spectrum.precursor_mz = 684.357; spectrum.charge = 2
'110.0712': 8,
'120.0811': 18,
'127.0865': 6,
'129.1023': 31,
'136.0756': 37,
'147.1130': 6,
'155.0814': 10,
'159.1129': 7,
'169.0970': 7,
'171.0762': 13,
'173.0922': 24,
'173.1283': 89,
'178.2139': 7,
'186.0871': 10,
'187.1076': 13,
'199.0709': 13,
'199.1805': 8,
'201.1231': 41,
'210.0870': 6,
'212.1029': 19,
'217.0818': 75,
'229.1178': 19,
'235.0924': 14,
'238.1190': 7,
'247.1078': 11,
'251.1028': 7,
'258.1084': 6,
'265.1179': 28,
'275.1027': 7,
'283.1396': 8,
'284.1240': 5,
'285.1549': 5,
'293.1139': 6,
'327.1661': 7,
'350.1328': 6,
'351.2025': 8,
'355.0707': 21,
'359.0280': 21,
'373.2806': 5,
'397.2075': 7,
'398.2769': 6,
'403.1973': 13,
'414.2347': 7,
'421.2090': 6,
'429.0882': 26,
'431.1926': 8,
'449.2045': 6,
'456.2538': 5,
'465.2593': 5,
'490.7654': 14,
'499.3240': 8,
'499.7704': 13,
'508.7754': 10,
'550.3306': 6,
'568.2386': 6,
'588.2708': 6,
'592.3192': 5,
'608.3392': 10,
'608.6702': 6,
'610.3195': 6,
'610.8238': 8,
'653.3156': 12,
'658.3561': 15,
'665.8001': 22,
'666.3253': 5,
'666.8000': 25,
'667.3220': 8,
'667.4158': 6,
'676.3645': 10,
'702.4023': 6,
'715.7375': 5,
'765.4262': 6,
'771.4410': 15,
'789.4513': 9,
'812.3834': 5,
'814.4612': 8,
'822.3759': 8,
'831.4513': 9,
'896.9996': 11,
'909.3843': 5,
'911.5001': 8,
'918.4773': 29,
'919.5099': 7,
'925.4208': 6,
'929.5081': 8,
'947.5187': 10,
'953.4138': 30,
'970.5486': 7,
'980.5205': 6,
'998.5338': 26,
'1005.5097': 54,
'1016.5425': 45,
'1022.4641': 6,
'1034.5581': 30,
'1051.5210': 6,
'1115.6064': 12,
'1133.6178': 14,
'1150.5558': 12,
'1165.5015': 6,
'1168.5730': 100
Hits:
1) EYGVKVLGTSVES, 0.99
PTMs: none; Share of listed intensity explained: 28%; Cleavages seen: 8 of 12; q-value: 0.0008; Protein's organism: Homo sapiens; Neutral mass: 1366.699 Da
Matched peaks: immonium Y at 136.0756, y2-H2O at 217.0818, y2 at 235.0924, a2 at 265.1179, b2-H2O at 275.1027, b2 at 293.1139, b3 at 350.1328, internal KVLG at 398.2769, a4 at 421.2090, b4-H2O at 431.1926, b4 at 449.2045, b9-H2O(2+) at 465.2593, b10-H2O(2+) at 508.7754, y12-H2O(2+) at 610.8238, b6-H2O at 658.3561, b6 at 676.3645, b7-H2O at 771.4410, b7 at 789.4513, y9 at 919.5099, b9-H2O at 929.5081, b9 at 947.5187, b10-H2O at 1016.5425, b10 at 1034.5581, b11-H2O at 1115.6064, b11 at 1133.6178

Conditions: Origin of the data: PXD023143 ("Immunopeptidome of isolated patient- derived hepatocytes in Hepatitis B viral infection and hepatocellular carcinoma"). Sample species: Homo sapiens. Sample conditions: extract: HLA-I bound peptides (immunoprecipitation). A protease was not used on the sample before the peptides were measured. Instrument = Orbitrap Fusion Lumos; fragmentation = HCD.